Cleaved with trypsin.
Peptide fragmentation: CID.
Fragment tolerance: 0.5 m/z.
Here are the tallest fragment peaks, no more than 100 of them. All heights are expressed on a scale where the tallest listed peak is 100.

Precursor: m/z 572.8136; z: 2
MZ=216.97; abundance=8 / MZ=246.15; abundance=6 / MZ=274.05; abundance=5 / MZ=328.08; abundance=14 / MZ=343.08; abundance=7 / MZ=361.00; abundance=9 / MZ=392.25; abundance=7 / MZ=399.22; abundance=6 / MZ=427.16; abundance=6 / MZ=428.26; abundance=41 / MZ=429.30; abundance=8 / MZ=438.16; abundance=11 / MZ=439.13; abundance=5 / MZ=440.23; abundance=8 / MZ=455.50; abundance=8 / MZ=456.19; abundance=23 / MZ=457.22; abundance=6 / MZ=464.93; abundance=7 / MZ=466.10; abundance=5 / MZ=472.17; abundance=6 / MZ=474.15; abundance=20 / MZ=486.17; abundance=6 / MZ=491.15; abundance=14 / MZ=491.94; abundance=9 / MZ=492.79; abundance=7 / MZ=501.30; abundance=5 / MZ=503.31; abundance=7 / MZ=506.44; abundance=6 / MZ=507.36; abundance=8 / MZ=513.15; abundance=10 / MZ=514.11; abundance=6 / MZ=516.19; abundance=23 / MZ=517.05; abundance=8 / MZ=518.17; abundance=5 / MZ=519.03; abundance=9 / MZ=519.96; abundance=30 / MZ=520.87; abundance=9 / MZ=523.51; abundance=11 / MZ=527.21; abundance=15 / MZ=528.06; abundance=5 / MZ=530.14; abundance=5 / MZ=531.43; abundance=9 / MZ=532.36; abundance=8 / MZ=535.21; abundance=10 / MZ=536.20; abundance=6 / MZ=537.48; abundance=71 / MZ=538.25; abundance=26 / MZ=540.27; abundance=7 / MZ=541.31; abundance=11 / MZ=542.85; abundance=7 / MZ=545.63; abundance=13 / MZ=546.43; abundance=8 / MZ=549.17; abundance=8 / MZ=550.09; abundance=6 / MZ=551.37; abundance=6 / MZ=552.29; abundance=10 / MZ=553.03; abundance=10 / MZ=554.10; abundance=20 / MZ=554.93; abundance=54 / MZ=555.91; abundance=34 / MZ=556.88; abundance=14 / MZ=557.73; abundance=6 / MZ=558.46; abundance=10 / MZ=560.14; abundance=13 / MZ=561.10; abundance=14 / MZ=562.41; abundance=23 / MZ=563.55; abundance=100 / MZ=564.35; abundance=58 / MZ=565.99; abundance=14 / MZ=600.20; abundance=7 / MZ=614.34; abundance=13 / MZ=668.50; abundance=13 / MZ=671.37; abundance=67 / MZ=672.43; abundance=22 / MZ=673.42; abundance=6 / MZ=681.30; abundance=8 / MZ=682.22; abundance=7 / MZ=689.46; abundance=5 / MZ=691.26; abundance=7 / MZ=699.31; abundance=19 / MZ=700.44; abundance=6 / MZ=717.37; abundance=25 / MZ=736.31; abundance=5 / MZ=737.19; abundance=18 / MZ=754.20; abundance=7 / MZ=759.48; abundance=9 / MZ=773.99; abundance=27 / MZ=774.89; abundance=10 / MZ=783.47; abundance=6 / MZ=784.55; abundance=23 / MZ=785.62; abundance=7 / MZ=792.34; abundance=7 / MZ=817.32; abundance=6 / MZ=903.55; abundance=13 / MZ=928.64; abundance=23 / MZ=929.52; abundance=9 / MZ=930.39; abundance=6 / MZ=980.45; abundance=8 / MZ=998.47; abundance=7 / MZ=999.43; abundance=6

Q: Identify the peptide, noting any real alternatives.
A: SEGSLGSVPALK
Match confidence: confident
Other contenders: n/a

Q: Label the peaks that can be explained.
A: 216.97 b2; 246.15 a3; 274.05 b3; 343.08 b4-H2O; 361.00 b4; 428.26 y4; 429.30 y4 13C; 456.19 b5-H2O; 457.22 b5-H2O 13C; 474.15 b5; 513.15 b6-H2O; 527.21 y5; 528.06 y5 13C; 563.55 prec-H2O^2; 600.20 b7-H2O; 614.34 y6; 671.37 y7; 672.43 y7 13C; 699.31 b8-H2O; 700.44 b8-H2O 13C; 717.37 b8; 784.55 y8; 785.62 y8 13C; 928.64 y10; 929.52 y10 13C; 980.45 b11-H2O; 998.47 b11; 999.43 b11 13C

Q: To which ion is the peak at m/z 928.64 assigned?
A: You are looking at y10 at m/z 928.64, which corresponds to the last 10 residues (GSLGSVPALK), charge 1+.

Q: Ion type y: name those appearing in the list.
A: y4, y5, y6, y7, y8 and y10.

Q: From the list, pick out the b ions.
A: b2, b3, b4, b5, b8 and b11.